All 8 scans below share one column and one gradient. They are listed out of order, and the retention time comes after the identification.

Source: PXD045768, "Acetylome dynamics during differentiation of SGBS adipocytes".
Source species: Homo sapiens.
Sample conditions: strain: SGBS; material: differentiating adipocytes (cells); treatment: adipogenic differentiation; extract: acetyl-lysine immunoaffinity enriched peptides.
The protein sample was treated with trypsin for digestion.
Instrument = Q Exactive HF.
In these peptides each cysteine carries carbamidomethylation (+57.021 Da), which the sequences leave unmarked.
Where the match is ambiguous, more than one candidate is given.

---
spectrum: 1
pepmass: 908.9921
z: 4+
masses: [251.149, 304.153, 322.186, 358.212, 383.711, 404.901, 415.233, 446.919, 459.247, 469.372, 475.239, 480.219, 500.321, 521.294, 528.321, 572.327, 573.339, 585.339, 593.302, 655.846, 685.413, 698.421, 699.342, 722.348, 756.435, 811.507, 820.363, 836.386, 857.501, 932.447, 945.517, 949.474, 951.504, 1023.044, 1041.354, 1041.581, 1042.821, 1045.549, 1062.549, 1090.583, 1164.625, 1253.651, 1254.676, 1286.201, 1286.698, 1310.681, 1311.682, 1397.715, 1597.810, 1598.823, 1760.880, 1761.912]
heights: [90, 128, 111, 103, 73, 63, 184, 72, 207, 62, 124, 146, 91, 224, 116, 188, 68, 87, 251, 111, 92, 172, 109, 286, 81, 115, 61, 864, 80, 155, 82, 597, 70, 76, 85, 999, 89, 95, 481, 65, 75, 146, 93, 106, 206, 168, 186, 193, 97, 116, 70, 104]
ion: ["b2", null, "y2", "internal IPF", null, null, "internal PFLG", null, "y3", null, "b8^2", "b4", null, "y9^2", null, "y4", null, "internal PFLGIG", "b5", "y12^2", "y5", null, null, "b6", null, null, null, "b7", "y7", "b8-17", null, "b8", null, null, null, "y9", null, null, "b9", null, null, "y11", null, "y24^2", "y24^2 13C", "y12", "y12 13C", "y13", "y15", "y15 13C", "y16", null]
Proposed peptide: HLNDLENIIPFLGIGLLYSLSGPDPSTAILHFR
Certainty: 99%
Eluted at 122.0 min

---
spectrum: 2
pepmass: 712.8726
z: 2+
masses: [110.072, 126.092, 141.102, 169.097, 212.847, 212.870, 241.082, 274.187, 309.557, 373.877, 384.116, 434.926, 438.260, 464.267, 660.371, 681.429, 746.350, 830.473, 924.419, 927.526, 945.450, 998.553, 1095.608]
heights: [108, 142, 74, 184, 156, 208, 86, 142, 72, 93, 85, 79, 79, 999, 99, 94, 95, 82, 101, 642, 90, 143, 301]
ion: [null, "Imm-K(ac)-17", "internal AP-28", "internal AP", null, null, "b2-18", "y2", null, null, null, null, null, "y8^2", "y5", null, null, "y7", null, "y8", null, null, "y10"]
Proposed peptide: EEAPAPGIK[Acetyl]SEVR
Certainty: 99%
Eluted at 40.4 min

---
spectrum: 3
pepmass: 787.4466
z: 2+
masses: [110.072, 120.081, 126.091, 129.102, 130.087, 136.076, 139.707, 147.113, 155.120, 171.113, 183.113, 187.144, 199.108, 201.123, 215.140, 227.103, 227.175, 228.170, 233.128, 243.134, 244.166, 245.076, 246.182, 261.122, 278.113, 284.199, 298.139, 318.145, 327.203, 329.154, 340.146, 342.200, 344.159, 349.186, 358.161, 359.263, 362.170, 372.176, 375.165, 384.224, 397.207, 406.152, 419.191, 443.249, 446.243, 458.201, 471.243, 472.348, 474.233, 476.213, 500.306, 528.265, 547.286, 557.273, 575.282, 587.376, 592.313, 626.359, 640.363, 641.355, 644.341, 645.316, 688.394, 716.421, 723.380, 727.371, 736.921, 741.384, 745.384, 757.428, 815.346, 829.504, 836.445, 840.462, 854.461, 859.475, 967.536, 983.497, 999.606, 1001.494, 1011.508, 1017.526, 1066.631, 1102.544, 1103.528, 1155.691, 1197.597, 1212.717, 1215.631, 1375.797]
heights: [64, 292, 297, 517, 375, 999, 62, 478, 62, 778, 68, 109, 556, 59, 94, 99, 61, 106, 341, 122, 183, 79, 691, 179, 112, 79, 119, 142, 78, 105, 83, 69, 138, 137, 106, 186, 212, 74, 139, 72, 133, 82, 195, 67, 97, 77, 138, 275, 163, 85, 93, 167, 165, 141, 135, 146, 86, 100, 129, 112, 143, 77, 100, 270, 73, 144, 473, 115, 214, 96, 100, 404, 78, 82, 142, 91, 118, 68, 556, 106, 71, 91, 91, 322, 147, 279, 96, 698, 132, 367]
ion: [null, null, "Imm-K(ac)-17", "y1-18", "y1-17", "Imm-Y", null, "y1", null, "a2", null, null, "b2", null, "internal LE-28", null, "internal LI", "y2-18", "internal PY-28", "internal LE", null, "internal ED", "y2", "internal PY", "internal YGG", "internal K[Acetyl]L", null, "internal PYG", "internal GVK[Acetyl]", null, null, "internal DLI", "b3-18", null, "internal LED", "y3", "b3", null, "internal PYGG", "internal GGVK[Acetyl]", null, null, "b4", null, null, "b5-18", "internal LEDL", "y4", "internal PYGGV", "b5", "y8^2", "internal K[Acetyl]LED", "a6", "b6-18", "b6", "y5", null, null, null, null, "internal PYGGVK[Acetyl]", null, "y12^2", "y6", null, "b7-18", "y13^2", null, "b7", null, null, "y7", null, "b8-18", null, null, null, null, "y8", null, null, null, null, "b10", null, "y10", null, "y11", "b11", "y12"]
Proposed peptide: TPYGGVK[Acetyl]LEDLIVK
Certainty: 99%
Eluted at 82.3 min

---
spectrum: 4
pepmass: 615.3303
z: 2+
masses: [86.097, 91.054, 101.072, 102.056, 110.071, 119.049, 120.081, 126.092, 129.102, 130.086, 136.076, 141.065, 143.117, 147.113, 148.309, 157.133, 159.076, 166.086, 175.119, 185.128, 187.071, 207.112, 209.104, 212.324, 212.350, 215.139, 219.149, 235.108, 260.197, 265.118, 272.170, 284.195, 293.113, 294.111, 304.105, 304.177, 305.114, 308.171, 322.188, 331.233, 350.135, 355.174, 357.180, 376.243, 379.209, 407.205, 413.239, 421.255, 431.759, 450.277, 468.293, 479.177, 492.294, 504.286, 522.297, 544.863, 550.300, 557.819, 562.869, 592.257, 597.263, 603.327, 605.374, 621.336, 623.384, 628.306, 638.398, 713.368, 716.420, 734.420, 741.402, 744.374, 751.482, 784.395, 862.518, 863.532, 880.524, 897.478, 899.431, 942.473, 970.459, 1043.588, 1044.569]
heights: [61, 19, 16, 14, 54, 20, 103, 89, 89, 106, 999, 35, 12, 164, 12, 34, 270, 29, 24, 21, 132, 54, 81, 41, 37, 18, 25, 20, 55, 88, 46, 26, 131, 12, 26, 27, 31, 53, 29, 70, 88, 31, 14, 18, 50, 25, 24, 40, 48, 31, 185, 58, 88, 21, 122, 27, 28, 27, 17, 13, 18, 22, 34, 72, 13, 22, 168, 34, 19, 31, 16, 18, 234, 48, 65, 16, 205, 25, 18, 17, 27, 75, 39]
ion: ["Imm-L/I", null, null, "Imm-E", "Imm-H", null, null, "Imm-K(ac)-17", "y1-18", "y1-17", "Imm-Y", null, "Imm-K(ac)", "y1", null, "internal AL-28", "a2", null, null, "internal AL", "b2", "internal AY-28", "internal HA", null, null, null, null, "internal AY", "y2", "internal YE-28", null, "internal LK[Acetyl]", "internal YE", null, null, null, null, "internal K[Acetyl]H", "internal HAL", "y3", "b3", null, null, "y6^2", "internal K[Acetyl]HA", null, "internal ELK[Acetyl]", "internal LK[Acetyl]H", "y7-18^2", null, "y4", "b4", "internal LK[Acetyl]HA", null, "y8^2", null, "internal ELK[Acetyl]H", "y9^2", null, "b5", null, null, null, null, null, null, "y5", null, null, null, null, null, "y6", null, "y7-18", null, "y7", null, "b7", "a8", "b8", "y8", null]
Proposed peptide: DAYELK[Acetyl]HALK
Certainty: 99%
Eluted at 45.9 min

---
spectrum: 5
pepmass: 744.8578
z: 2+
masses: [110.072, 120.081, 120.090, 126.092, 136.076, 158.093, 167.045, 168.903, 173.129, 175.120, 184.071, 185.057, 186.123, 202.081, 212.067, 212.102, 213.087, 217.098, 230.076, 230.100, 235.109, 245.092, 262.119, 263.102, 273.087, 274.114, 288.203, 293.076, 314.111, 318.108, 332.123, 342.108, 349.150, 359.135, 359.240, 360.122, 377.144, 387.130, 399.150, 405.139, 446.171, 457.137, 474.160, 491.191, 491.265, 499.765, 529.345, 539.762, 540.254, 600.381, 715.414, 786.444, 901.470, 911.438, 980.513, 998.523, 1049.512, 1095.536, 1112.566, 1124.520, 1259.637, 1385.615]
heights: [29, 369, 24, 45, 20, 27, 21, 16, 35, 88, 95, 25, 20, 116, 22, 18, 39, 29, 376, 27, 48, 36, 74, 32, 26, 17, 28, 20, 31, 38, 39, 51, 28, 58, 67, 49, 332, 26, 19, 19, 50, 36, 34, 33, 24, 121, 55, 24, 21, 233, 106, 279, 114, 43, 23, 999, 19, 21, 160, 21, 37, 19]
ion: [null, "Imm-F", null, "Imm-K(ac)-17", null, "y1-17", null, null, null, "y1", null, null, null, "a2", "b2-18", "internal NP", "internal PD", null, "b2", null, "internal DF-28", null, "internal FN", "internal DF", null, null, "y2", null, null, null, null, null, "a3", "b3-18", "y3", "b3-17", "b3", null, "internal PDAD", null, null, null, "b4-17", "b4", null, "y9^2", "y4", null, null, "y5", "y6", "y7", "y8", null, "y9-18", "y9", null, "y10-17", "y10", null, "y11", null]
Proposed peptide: NDFNPDADAK[Acetyl]ALR
Certainty: 99%
Eluted at 51.4 min

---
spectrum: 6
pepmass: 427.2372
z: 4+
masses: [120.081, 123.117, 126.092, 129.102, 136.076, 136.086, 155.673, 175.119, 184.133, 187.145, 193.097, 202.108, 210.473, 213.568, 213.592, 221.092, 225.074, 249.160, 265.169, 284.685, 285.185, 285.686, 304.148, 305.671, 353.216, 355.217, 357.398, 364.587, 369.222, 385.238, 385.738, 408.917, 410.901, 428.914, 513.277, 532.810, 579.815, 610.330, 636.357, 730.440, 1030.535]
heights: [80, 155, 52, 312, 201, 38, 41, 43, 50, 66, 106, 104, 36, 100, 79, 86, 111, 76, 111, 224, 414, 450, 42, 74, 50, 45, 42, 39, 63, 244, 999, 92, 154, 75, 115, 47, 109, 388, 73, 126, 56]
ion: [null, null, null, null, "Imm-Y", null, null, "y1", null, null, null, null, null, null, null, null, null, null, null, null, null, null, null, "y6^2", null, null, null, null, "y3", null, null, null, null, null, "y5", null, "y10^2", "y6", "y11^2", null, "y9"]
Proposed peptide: TGYIIKYEKPGSPPR
Certainty: 99%
Eluted at 31.5 min

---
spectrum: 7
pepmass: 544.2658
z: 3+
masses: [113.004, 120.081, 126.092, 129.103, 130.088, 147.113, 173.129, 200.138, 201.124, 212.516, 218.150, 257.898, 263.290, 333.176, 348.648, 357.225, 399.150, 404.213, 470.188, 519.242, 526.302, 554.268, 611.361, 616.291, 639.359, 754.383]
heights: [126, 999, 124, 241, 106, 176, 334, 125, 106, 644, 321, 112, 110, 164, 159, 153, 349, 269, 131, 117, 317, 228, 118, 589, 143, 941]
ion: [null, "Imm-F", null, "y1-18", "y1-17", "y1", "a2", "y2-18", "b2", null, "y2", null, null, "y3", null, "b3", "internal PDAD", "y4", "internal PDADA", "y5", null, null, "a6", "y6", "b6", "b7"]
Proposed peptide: TVRPANDFNPDADAK
Certainty: 99%
Eluted at 24.5 min

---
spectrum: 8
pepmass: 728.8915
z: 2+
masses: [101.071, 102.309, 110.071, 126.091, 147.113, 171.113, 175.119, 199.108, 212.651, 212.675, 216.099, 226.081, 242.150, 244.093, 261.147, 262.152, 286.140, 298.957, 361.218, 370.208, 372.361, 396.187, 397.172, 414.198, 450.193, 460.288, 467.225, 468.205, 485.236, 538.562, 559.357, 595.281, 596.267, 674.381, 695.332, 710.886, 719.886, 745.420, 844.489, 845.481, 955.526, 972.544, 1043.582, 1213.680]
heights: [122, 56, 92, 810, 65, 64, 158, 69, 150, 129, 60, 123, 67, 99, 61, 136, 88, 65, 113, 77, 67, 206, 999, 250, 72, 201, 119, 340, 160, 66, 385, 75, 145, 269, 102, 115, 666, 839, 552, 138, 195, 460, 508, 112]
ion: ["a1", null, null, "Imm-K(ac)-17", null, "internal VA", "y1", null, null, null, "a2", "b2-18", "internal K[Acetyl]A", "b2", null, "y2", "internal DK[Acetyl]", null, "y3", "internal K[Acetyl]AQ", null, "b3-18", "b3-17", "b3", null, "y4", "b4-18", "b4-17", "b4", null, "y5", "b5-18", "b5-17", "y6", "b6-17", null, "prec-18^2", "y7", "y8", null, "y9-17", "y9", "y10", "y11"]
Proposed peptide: QDK[Acetyl]AQVADVVVSR
Certainty: 99%
Eluted at 49.0 min